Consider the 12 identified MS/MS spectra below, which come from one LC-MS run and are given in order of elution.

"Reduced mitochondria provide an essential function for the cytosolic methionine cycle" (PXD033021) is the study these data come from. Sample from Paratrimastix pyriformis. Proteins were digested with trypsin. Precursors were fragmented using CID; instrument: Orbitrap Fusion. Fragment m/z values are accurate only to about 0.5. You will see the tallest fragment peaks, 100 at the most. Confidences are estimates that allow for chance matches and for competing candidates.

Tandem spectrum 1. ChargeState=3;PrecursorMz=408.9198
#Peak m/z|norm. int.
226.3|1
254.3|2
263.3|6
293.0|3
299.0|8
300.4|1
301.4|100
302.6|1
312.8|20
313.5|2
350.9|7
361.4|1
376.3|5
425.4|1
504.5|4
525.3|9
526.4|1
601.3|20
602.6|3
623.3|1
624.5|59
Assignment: (+229.16)-HSAVPQK(+229.16)
Est. probability: 0.99
Not ruled out: n/a
Chemical formula: C49[13C]8H95N13[15N]2O14 | Mass error: -1.3 ppm | Neutral mass: 1223.738 Da
Ions assigned:
| m/z | ion |
|---|---|
| 263.3 | b3++ |
| 301.4 | y3++ |
| 312.8 | b4++ |
| 350.9 | y4++ |
| 376.3 | y1+ |
| 504.5 | y2+ |
| 525.3 | b3+ |
| 526.4 | b3+ M+1 |
| 601.3 | y3+ |
| 624.5 | b4+ |

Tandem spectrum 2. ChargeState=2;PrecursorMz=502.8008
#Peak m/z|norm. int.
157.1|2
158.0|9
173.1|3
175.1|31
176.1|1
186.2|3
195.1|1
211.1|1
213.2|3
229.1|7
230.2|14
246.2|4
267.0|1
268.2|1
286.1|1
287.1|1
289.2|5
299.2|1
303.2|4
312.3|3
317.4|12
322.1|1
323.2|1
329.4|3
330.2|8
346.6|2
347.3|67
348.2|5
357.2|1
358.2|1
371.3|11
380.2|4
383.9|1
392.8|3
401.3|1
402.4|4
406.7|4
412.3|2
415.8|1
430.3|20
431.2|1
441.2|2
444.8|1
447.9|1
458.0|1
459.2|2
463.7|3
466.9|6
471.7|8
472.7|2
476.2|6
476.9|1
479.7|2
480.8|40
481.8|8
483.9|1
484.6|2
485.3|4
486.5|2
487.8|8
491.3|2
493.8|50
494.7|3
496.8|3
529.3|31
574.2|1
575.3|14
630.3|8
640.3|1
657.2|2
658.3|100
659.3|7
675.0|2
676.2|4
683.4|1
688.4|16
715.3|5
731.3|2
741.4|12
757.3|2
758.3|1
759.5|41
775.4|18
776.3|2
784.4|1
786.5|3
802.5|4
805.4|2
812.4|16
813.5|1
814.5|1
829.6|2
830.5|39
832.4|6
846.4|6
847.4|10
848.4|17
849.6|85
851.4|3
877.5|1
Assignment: (+229.16)-SLVETAR
Est. probability: 0.99
Not ruled out: n/a
Chemical formula: C40[13C]4H78N11[15N]O14 | Mass error: +0.5 ppm | Neutral mass: 1003.587 Da
Ions assigned:
| m/z | ion |
|---|---|
| 158.0 | y1-NH3+ |
| 175.1 | y1+ |
| 229.1 | y2-NH3+ |
| 246.2 | y2+ |
| 289.2 | a1+ |
| 317.4 | b1+ |
| 330.2 | y3-NH3+ |
| 347.3 | y3+ |
| 402.4 | a2+ |
| 430.3 | b2+ |
| 431.2 | b2+ M+1 |
| 459.2 | y4-NH3+ |
| 476.2 | y4+ |
| 493.8 | p-H2O++ |
| 529.3 | b3+ |
| 575.3 | y5+ |
| 658.3 | b4+ |
| 659.3 | b4+ M+1 |
| 688.4 | y6+ |
| 741.4 | b5-H2O+ |
| 759.5 | b5+ |
| 802.5 | a6+ |
| 812.4 | b6-H2O+ |
| 813.5 | b6-H2O+ M+1 |
| 830.5 | b6+ |

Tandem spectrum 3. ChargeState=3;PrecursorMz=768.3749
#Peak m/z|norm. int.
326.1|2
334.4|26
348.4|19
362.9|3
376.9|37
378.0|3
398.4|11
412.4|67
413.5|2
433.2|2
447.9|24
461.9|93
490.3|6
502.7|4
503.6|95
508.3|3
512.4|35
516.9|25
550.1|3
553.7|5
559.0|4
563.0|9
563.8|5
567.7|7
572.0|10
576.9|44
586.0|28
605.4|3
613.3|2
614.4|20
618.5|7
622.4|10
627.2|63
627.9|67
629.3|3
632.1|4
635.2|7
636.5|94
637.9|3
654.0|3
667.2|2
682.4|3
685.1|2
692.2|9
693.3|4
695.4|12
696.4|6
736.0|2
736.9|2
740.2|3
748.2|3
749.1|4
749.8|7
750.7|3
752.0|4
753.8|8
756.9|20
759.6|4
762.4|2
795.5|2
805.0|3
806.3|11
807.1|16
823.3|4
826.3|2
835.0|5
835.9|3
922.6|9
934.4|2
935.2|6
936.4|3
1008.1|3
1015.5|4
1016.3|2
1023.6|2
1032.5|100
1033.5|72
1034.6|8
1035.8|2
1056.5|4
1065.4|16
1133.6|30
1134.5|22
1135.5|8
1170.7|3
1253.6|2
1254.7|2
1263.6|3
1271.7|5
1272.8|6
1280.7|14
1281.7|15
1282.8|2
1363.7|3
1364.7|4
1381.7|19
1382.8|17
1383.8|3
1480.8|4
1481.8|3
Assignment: (+229.16)-AC(+57.02)PHGAVTFTPENGPTFDR
Est. probability: 0.99
Not ruled out: n/a
Chemical formula: C98[13C]4H152N27[15N]O31S | Mass error: +1.1 ppm | Neutral mass: 2302.103 Da
Ions assigned:
| m/z | ion |
|---|---|
| 348.4 | b4++ |
| 376.9 | b5++ |
| 412.4 | b6++ |
| 461.9 | b7++ |
| 512.4 | b8++ |
| 516.9 | y9++ |
| 576.9 | b9-H2O++ or y16-H2O+++ |
| 586.0 | b9++ |
| 636.5 | b10++ |
| 685.1 | b11++ |
| 695.4 | b4+ |
| 696.4 | b4+ M+1 |
| 805.0 | y15++ |
| 806.3 | y7+ or b13++ |
| 835.0 | b14++ |
| 922.6 | b7+ |
| 1023.6 | b8+ |
| 1032.5 | y9+ |
| 1033.5 | y9+ M+1 |
| 1065.4 | b18++ |
| 1133.6 | y10+ |
| 1134.5 | y10+ M+1 |
| 1170.7 | b9+ |
| 1271.7 | b10+ |
| 1280.7 | y11+ |
| 1381.7 | y12+ |
| 1382.8 | y12+ M+1 |
| 1480.8 | y13+ |
| 1481.8 | y13+ M+1 |

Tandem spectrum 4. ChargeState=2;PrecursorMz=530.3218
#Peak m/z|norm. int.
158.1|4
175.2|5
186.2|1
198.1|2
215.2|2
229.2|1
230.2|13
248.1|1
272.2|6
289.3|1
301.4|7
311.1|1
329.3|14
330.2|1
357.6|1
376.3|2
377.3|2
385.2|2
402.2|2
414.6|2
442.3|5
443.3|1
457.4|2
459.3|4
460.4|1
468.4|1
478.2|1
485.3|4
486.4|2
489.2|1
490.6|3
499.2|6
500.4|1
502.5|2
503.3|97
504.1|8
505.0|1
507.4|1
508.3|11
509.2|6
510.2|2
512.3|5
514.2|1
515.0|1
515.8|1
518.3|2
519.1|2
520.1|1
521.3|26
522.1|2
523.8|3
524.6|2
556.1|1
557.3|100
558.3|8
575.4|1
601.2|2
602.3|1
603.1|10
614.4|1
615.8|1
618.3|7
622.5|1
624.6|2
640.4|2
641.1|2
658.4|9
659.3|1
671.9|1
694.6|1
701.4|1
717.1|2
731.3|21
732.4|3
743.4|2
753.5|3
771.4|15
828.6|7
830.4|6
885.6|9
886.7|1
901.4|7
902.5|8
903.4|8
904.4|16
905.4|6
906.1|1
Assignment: (+229.16)-VLDTLGGR
Est. probability: 0.99
Not ruled out: n/a
Chemical formula: C43[13C]4H83N12[15N]O14 | Mass error: +0.3 ppm | Neutral mass: 1058.629 Da
Ions assigned:
| m/z | ion |
|---|---|
| 158.1 | y1-NH3+ |
| 175.2 | y1+ |
| 215.2 | y2-NH3+ |
| 272.2 | y3-NH3+ |
| 329.3 | b1+ |
| 442.3 | b2+ |
| 443.3 | b2+ M+1 |
| 485.3 | y5-H2O+ |
| 503.3 | y5+ |
| 504.1 | y5+ M+1 |
| 521.3 | p-H2O++ |
| 557.3 | b3+ |
| 558.3 | b3+ M+1 |
| 601.2 | y6-NH3+ |
| 618.3 | y6+ |
| 658.4 | b4+ |
| 659.3 | b4+ M+1 |
| 731.3 | y7+ |
| 732.4 | y7+ M+1 |
| 753.5 | b5-H2O+ |
| 771.4 | b5+ |
| 828.6 | b6+ |
| 885.6 | b7+ |
| 886.7 | b7+ M+1 |

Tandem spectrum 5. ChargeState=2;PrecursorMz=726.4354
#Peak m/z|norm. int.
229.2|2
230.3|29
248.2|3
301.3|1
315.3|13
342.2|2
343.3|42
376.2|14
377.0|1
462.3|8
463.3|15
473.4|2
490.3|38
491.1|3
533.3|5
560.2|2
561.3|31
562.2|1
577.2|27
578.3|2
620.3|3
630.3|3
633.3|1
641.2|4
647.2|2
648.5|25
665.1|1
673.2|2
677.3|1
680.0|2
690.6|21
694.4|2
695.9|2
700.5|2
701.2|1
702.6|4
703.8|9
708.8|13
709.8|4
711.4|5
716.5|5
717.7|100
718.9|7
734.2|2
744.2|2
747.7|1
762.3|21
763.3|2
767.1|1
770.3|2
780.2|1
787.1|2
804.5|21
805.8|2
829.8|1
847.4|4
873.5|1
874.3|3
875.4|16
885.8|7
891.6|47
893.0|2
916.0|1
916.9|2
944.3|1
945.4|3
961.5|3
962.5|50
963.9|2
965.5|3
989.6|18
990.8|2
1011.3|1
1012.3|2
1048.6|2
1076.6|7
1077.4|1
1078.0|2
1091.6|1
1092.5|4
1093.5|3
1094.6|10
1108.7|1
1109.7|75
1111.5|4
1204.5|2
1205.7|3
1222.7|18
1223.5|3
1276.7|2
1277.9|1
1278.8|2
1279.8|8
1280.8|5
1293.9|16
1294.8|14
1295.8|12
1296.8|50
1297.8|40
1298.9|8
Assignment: (+229.16)-LFASNLNSK(+229.16)
Est. probability: 0.99
Not ruled out: n/a
Chemical formula: C60[13C]8H112N14[15N]2O18 | Mass error: +0.9 ppm | Neutral mass: 1450.856 Da
Ions assigned:
| m/z | ion |
|---|---|
| 315.3 | a1+ |
| 343.3 | b1+ |
| 376.2 | y1+ |
| 462.3 | a2+ |
| 463.3 | y2+ |
| 490.3 | b2+ |
| 491.1 | b2+ M+1 |
| 533.3 | a3+ |
| 560.2 | y3-NH3+ |
| 561.3 | b3+ |
| 562.2 | b3+ M+1 |
| 577.2 | y3+ |
| 578.3 | y3+ M+1 |
| 630.3 | b4-H2O+ |
| 648.5 | b4+ |
| 690.6 | y4+ |
| 717.7 | p-H2O++ |
| 762.3 | b5+ |
| 763.3 | b5+ M+1 |
| 804.5 | y5+ |
| 875.4 | b6+ |
| 891.6 | y6+ |
| 962.5 | y7+ |
| 989.6 | b7+ |
| 1076.6 | b8+ |
| 1077.4 | b8+ M+1 |
| 1092.5 | y8-NH3+ |
| 1093.5 | y8-NH3+ M+1 |
| 1109.7 | y8+ |

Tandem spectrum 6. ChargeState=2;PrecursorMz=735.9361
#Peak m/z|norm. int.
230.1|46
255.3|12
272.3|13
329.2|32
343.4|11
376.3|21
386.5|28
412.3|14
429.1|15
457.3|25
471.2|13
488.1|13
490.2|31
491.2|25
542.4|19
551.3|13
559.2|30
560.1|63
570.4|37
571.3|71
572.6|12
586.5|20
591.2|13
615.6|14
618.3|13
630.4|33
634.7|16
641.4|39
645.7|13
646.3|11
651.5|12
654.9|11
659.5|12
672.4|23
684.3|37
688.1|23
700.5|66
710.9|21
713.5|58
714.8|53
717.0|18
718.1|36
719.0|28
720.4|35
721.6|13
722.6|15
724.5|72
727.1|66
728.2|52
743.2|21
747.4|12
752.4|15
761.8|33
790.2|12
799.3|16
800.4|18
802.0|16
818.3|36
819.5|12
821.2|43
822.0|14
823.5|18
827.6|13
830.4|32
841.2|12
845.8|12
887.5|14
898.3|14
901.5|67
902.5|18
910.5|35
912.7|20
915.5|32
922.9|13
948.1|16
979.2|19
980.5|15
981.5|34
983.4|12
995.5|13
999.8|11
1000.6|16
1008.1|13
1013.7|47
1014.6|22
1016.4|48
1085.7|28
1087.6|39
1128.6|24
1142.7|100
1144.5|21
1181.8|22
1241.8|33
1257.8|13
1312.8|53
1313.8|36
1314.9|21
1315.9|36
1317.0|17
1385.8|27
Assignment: (+229.16)-VGALASLATWPR
Est. probability: 0.99
Not ruled out: n/a
Chemical formula: C65[13C]4H112N17[15N]O17 | Mass error: +1.3 ppm | Neutral mass: 1469.858 Da
Ions assigned:
| m/z | ion |
|---|---|
| 272.3 | y2+ |
| 329.2 | b1+ |
| 457.3 | b3+ |
| 542.4 | a4+ |
| 559.2 | y4+ |
| 570.4 | b4+ |
| 630.4 | y5+ |
| 641.4 | b5+ |
| 727.1 | p-H2O++ |
| 823.5 | b7-H2O+ |
| 830.4 | y7+ |
| 901.5 | y8+ |
| 902.5 | y8+ M+1 |
| 912.7 | b8+ |
| 1013.7 | b9+ |
| 1014.6 | y9+ |
| 1085.7 | y10+ |
| 1142.7 | y11+ |

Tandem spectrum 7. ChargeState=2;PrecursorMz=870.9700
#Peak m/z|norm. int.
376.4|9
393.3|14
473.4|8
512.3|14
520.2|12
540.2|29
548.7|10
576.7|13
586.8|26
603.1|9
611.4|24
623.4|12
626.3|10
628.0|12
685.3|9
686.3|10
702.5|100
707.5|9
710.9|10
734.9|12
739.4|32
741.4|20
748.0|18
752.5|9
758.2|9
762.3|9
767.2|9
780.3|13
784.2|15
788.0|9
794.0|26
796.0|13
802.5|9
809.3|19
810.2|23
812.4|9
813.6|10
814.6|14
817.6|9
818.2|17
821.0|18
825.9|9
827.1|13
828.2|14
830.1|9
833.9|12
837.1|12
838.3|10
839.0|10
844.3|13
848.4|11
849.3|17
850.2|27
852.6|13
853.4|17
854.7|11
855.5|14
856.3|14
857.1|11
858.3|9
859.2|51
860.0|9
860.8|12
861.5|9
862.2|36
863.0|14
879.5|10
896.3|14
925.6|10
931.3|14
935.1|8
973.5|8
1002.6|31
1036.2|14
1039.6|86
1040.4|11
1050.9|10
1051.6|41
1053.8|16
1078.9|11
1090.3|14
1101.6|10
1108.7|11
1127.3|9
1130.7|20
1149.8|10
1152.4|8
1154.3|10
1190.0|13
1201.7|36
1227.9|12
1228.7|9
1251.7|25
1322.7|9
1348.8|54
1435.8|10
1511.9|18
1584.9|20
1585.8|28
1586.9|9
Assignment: (+229.16)-YFAQANDLVAIMR
Est. probability: 0.99
Not ruled out: n/a
Chemical formula: C76[13C]4H126N19[15N]O21S | Mass error: +1.3 ppm | Neutral mass: 1739.925 Da
Ions assigned:
| m/z | ion |
|---|---|
| 393.3 | b1+ |
| 512.3 | a2+ |
| 540.2 | b2+ |
| 611.4 | b3+ |
| 702.5 | y6+ |
| 739.4 | b4+ |
| 817.6 | y7+ |
| 862.2 | p-H2O++ |
| 1002.6 | y9+ |
| 1039.6 | b7+ |
| 1040.4 | b7+ M+1 |
| 1130.7 | y10+ |
| 1201.7 | y11+ |
| 1251.7 | b9+ |
| 1322.7 | b10+ |
| 1348.8 | y12+ |
| 1435.8 | b11+ |

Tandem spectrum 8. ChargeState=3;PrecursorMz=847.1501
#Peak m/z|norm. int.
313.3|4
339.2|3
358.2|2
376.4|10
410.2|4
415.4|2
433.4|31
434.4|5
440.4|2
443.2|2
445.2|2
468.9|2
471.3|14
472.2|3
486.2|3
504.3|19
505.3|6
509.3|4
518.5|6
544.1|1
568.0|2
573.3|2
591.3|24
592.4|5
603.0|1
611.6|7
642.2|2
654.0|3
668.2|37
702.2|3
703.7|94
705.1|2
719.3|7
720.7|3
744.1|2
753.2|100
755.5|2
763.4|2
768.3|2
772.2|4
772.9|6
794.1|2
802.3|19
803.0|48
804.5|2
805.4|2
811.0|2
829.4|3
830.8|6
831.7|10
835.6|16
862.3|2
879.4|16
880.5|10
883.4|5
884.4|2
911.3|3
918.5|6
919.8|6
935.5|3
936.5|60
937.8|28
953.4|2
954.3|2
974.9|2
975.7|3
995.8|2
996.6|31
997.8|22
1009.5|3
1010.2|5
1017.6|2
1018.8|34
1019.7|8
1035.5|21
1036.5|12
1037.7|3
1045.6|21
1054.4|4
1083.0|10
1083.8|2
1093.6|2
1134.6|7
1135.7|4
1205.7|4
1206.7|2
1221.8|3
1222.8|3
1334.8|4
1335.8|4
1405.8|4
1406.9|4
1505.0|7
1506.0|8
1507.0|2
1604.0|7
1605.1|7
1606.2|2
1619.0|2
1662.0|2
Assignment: (+229.16)-AGIPSLDLPQIAVVGC(+57.02)QSAGK(+229.16)
Est. probability: 0.99
Not ruled out: n/a
Chemical formula: C106[13C]8H193N27[15N]2O33S | Mass error: +1.5 ppm | Neutral mass: 2538.428 Da
Ions assigned:
| m/z | ion |
|---|---|
| 376.4 | y1+ |
| 415.4 | y2-H2O+ |
| 433.4 | y2+ |
| 434.4 | y2+ M+1 |
| 471.3 | b3+ |
| 472.2 | b3+ M+1 |
| 504.3 | y3+ |
| 505.3 | y3+ M+1 |
| 573.3 | y4-H2O+ |
| 591.3 | y4+ |
| 592.4 | y4+ M+1 |
| 668.2 | b11++ |
| 703.7 | b12++ |
| 719.3 | y5+ |
| 753.2 | b13++ |
| 768.3 | b6+ |
| 802.3 | b14++ |
| 879.4 | y6+ |
| 880.5 | y6+ M+1 |
| 883.4 | b7+ |
| 884.4 | b7+ M+1 |
| 918.5 | y7-H2O+ |
| 936.5 | y7+ |
| 996.6 | b8+ |
| 997.8 | b8+ M+1 |
| 1009.5 | b18-H2O++ |
| 1018.8 | b18++ |
| 1035.5 | y8+ |
| 1036.5 | y8+ M+1 |
| 1045.6 | b19-H2O++ or b19-NH3++ |
| 1093.6 | b9+ |
| 1134.6 | y9+ |
| 1135.7 | y9+ M+1 |
| 1205.7 | y10+ |
| 1206.7 | y10+ M+1 |
| 1221.8 | b10+ |
| 1222.8 | b10+ M+1 |
| 1334.8 | b11+ |
| 1335.8 | b11+ M+1 |
| 1405.8 | b12+ |
| 1406.9 | b12+ M+1 |
| 1505.0 | b13+ |
| 1604.0 | b14+ |
| 1605.1 | b14+ M+1 |

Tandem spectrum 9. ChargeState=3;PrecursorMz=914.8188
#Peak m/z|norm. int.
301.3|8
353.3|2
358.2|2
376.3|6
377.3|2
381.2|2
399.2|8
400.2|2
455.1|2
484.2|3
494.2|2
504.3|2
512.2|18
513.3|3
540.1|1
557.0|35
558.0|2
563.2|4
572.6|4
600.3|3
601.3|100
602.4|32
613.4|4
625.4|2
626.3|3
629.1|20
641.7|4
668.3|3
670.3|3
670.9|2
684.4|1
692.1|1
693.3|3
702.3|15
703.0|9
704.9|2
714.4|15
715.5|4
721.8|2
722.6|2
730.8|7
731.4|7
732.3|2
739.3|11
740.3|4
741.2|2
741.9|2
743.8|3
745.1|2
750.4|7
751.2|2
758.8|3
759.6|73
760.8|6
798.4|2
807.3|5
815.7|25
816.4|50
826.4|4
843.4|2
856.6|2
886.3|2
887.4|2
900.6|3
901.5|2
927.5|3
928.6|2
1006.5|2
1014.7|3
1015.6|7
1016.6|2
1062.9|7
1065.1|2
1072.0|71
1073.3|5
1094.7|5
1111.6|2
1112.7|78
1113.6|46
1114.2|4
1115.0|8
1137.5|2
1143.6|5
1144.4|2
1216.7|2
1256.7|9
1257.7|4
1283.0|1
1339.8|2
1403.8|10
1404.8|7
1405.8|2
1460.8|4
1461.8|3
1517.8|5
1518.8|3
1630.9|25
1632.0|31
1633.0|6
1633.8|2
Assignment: (+229.16)-FYQASTSELFGGLPDGEIPQK(+229.16)
Est. probability: 0.99
Not ruled out: n/a
Chemical formula: C120[13C]8H194N26[15N]2O38 | Mass error: +1.0 ppm | Neutral mass: 2741.435 Da
Ions assigned:
| m/z | ion |
|---|---|
| 301.3 | y3++ |
| 376.3 | y1+ |
| 557.0 | y8++ |
| 601.3 | y3+ |
| 602.4 | y3+ M+1 |
| 613.4 | y9++ |
| 629.1 | b9++ |
| 668.3 | b3+ |
| 702.3 | b10++ |
| 714.4 | y4+ |
| 715.5 | y4+ M+1 |
| 739.3 | b4+ |
| 740.3 | b4+ M+1 |
| 750.4 | b12-H2O++ |
| 759.6 | b12++ |
| 816.4 | b13++ |
| 900.6 | y6+ |
| 901.5 | y6+ M+1 |
| 927.5 | b6+ |
| 928.6 | b6+ M+1 |
| 1015.6 | y7+ |
| 1016.6 | y7+ M+1 |
| 1072.0 | b18++ |
| 1094.7 | y8-H2O+ |
| 1112.7 | y8+ |
| 1113.6 | y8+ M+1 |
| 1143.6 | b8+ |
| 1144.4 | b8+ M+1 |
| 1256.7 | b9+ |
| 1257.7 | b9+ M+1 |
| 1339.8 | y11+ |
| 1403.8 | b10+ |
| 1404.8 | b10+ M+1 |
| 1460.8 | b11+ |
| 1461.8 | b11+ M+1 |
| 1517.8 | b12+ |
| 1518.8 | b12+ M+1 |
| 1630.9 | b13+ |
| 1632.0 | b13+ M+1 |

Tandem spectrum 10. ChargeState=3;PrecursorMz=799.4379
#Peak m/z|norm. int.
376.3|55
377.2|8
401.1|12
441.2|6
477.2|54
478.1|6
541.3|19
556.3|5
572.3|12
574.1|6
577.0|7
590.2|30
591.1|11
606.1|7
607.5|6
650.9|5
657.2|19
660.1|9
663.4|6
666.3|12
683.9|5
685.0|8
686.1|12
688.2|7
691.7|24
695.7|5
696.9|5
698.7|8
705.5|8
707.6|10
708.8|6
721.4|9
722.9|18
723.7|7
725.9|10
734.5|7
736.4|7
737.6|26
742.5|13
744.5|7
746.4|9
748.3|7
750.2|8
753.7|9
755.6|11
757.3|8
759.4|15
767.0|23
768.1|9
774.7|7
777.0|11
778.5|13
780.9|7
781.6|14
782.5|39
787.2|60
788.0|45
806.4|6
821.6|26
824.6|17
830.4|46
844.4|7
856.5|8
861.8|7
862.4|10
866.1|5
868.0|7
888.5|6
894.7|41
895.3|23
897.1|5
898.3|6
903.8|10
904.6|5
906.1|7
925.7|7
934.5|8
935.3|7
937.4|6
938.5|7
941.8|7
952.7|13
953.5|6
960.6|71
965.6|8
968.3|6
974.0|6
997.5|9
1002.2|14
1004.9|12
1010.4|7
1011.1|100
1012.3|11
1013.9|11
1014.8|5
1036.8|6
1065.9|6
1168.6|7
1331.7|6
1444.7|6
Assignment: (+229.16)-VSLAM(+15.99)GNYSYLQSFLTK(+229.16)
Est. probability: 0.99
Not ruled out: n/a
Chemical formula: C104[13C]8H176N22[15N]2O31S | Mass error: +2.3 ppm | Neutral mass: 2395.292 Da
Ions assigned:
| m/z | ion |
|---|---|
| 376.3 | y1+ |
| 377.2 | y1+ M+1 |
| 477.2 | y2+ |
| 478.1 | y2+ M+1 |
| 541.3 | b8++ |
| 590.2 | y3+ |
| 591.1 | y3+ M+1 |
| 666.3 | b10++ |
| 722.9 | b11++ |
| 737.6 | y4+ |
| 787.2 | b12++ |
| 821.6 | b13-H2O++ |
| 824.6 | y5+ |
| 830.4 | b13++ |
| 934.5 | y14++ or y6-H2O+ |
| 952.7 | y6+ |
| 960.6 | b15++ |
| 1002.2 | b16-H2O++ |
| 1011.1 | b16++ |
| 1168.6 | b9+ |
| 1331.7 | b10+ |
| 1444.7 | b11+ |

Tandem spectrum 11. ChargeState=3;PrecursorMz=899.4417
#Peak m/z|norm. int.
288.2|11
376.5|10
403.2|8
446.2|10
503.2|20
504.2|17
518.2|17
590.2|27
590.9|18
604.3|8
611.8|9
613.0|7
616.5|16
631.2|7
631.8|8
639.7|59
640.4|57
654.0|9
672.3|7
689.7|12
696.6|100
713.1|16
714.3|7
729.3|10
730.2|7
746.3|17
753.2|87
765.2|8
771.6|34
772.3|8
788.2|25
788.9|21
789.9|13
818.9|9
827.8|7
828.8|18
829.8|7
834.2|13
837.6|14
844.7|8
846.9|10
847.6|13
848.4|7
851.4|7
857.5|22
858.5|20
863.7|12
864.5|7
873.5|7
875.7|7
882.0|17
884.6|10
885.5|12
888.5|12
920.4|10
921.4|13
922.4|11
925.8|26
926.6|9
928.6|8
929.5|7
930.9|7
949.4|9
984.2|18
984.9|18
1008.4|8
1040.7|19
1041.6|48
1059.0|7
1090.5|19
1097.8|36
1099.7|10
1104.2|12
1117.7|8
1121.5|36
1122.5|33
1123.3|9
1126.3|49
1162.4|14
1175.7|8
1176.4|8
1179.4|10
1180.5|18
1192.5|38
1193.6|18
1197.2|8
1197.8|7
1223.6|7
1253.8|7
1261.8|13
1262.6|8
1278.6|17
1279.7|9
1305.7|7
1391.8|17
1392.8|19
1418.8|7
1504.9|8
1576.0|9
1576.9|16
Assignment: (+229.16)-YWDDIQEVILANC(+57.02)TDLDDLR
Est. probability: 0.99
Not ruled out: n/a
Chemical formula: C115[13C]4H183N28[15N]O40S | Mass error: +1.1 ppm | Neutral mass: 2695.303 Da
Ions assigned:
| m/z | ion |
|---|---|
| 288.2 | y2+ |
| 403.2 | y3+ |
| 518.2 | y4+ |
| 631.2 | y5+ |
| 639.7 | b8++ |
| 696.6 | b9++ |
| 729.3 | y6-NH3+ |
| 746.3 | y6+ |
| 753.2 | b10++ |
| 788.9 | b11++ |
| 847.6 | y7+ |
| 848.4 | y7+ M+1 |
| 925.8 | b13++ |
| 1090.5 | b16++ |
| 1121.5 | y9+ |
| 1179.4 | b7+ |
| 1192.5 | y10+ |
| 1193.6 | y10+ M+1 |
| 1261.8 | b19++ |
| 1278.6 | b8+ |
| 1279.7 | b8+ M+1 |
| 1305.7 | y11+ |
| 1391.8 | b9+ |
| 1418.8 | y12+ |
| 1504.9 | b10+ |
| 1576.0 | b11+ |

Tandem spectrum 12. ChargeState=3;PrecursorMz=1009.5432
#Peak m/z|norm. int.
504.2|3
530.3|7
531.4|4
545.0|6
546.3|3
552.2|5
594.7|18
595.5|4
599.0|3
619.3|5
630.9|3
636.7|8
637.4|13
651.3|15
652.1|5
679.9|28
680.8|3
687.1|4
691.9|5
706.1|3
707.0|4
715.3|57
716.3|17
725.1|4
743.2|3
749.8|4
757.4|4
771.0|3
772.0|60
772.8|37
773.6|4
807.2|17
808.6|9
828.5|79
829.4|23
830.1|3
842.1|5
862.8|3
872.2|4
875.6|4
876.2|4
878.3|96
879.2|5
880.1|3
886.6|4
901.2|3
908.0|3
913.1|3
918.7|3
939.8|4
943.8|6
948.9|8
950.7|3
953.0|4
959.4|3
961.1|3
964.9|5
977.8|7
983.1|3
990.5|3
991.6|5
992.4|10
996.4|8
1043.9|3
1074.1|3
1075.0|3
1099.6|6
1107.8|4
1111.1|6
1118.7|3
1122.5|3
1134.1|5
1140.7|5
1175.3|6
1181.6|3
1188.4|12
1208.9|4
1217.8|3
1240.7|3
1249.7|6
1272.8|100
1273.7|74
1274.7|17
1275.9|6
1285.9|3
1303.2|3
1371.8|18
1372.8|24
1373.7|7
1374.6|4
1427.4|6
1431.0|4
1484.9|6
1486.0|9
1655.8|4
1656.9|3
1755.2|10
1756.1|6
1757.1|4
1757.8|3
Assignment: (+229.16)-M(+15.99)DDVTPQGVLGAILVPQGDMTLELIR
Est. probability: 0.90
Not ruled out: n/a
Chemical formula: C129[13C]4H225N32[15N]O42S2 | Mass error: +1.5 ppm | Neutral mass: 3025.608 Da
Ions assigned:
| m/z | ion |
|---|---|
| 530.3 | y4+ |
| 651.3 | b10++ |
| 679.9 | b11++ |
| 715.3 | b12++ |
| 743.2 | y13++ |
| 772.0 | b13++ |
| 807.2 | b5+ |
| 828.5 | b14++ |
| 875.6 | y7+ |
| 878.3 | b15++ |
| 1188.4 | b9+ |
| 1272.8 | y11+ |
| 1273.7 | y11+ M+1 |
| 1371.8 | y12+ |
| 1484.9 | y13+ |
| 1655.8 | b14+ |
| 1656.9 | b14+ M+1 |
| 1755.2 | b15+ |
| 1756.1 | b15+ M+1 |